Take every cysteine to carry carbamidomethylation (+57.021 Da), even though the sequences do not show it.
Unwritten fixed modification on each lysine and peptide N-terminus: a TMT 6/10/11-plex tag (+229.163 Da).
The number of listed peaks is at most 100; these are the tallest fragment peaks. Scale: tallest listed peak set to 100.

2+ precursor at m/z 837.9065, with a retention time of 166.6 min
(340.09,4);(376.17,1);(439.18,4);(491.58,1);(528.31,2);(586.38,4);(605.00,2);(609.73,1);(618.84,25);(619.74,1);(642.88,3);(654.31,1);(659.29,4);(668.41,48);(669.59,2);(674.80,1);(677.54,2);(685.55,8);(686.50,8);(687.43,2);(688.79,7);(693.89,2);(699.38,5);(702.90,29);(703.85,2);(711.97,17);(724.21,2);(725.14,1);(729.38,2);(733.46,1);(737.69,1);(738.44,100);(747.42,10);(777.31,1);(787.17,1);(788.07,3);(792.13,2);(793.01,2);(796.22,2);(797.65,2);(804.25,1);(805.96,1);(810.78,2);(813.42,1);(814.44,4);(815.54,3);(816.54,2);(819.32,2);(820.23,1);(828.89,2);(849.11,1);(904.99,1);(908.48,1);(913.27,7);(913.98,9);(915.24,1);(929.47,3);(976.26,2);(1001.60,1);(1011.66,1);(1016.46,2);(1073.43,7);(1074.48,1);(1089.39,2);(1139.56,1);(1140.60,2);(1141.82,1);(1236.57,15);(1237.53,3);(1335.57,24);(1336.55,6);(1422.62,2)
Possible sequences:
1) QDILDDSGYVSAY (confidence 99%)
Monoisotopic mass: 1673.7987 Da; Mass error: -0.2 ppm; Protein: Tubulin polymerization-promoting protein family member 3 (Tppp3, Q9CRB6); Species: Mus musculus; Specificity: one end was not made by the enzyme; Order taken from the database: Q1-I3, A12-Y13
Peak identities: 340.09 is y3 | 439.18 is y4 | 659.29 is y6 | 1089.39 is y10 | 586.38 is b3 | 699.38 is b4 | 814.44 is b5 | 929.47 is b6 | 1073.43 is b8 | 1236.57 is b9 | 1335.57 is b10 | 1422.62 is b11 | 828.89 is prec-H2O^2 | 815.54 is b5 isotope | 1074.48 is b8 isotope | 1237.53 is b9 isotope | 1336.55 is b10 isotope

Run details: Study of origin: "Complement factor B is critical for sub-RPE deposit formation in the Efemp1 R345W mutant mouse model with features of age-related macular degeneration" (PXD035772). Sample source (organism): Mus musculus. Protease: trypsin. Instrument and fragmentation method: Orbitrap Fusion Lumos, CID. Fragment masses are of low resolution, good to about 0.5 m/z.